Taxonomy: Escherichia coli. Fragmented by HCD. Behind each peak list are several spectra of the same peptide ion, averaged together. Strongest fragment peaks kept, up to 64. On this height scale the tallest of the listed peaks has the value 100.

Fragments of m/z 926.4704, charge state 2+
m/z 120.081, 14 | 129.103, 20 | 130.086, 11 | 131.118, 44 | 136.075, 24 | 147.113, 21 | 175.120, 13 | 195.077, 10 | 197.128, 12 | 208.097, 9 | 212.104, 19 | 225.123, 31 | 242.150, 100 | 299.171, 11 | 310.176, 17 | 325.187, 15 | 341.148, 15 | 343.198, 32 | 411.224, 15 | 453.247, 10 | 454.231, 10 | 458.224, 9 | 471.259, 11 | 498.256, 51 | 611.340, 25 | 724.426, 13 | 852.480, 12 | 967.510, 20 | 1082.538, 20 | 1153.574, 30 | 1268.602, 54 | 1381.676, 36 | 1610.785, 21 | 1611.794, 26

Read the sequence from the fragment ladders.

Given a precursor m/z of 926.4704 and a charge of 2+, the neutral mass equals 1850.926 Da.

Stepping through the y ions from the C-terminus, beginning from water plus a proton (19.018):
y1 147.113: +128.095 = K
y2 310.176: +163.063 = Y
y3 411.224: +101.048 = T
y4 498.256: +87.032 = S
y5 611.340: +113.084 = L/I
y6 724.426: +113.086 = L/I
y7 852.480: +128.054 = Q
y8 967.510: +115.030 = D
y9 1082.538: +115.028 = D
y10 1153.574: +71.036 = A
y11 1268.602: +115.028 = D
y12 1381.676: +113.074 = L/I
y14 1610.785: +229.109 = possibly Q + T (order not shown)
Remaining mass between the last y ion and MH+: 241.15 = possibly L/I + Q (order not shown)

b series read N-terminus first; origin at a proton (1.007):
b2 242.150: +241.143 = possibly L/I + Q (order not shown)
b3 343.198: +101.048 = T
b4 471.259: +128.061 = Q

Putting the steps together: [241.143 Da]TQLDADDQLLSTYK. This is not a full sequence. L is written for L/I.

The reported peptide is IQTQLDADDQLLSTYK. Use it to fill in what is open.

- IQ: calculated 241.143, observed 241.143
Peptide mass: 1850.926 Da (calculated).

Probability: 0.99
Marked peaks: 129.103 (y1-H2O), 130.086 (y1-NH3), 136.075 (imm. Y), 147.113 (y1), 225.123 (b2-NH3), 242.150 (b2), 310.176 (y2), 325.187 (b3-H2O), 343.198 (b3), 411.224 (y3), 453.247 (b4-H2O), 454.231 (b4-NH3), 458.224 (int(TQLD)), 471.259 (b4), 498.256 (y4), 611.340 (y5), 724.426 (y6), 852.480 (y7), 967.510 (y8), 1082.538 (y9), 1153.574 (y10), 1268.602 (y11), 1381.676 (y12), 1610.785 (y14), 1611.794 (y14 isotope)